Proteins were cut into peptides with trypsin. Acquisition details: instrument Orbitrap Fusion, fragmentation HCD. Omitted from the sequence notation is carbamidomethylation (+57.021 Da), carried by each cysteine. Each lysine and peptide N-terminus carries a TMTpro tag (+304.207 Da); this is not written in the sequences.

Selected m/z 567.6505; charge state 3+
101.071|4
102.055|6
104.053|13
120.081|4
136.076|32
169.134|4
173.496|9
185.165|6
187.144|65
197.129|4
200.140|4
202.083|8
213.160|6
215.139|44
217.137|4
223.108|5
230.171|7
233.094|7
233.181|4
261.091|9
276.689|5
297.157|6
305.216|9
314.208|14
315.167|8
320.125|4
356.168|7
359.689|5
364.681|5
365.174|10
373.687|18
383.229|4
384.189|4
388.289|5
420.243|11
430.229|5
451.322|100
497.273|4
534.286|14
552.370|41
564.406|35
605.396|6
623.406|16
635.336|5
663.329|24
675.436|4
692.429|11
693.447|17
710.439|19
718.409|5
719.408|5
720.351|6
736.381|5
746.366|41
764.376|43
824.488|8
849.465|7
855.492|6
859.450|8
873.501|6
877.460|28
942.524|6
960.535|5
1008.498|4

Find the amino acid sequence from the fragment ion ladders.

The neutral mass is 1699.930 Da for the 3+ precursor at m/z 567.6505.

Start at 19.018 (water plus a proton) and follow the y series from the C-terminus:
y1 451.322: +432.304 = K(+304.21)
y2 564.406: +113.084 = L/I
y3 693.447: +129.041 = E
y4 824.488: +131.041 = M
Last y ion to whole peptide (MH+): 876.45 = a stretch that the mass alone does not identify

Take a proton (1.007) as the start and read the b series from the N-terminus:
b1 420.243: +419.236 = D with the terminal +304.21
b2 534.286: +114.043 = N
b3 663.329: +129.043 = E
b4 764.376: +101.047 = T
b5 877.460: +113.084 = L/I
b6 1008.498: +131.038 = M
From: last b ion; to: whole peptide (MH+ - H2O); difference: 674.43 = a stretch that the mass alone does not identify

The matched peptide reads DNETLMELK and has a calculated mass of 1699.931 Da. Telling L from I takes more than these masses.

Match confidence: 0.99
Matched peaks:
  102.055 imm. E
  104.053 imm. M
  187.144 int(TL-CO)
  197.129 int(TL-H2O)
  215.139 int(TL)
  233.094 int(ME-CO)
  261.091 int(ME)
  305.216 intact tag
  420.243 b1
  451.322 y1
  534.286 b2
  564.406 y2
  635.336 a3
  663.329 b3
  675.436 y3-H2O
  693.447 y3
  736.381 a4
  746.366 b4-H2O
  764.376 b4
  824.488 y4
  849.465 a5
  859.450 b5-H2O
  877.460 b5
  1008.498 b6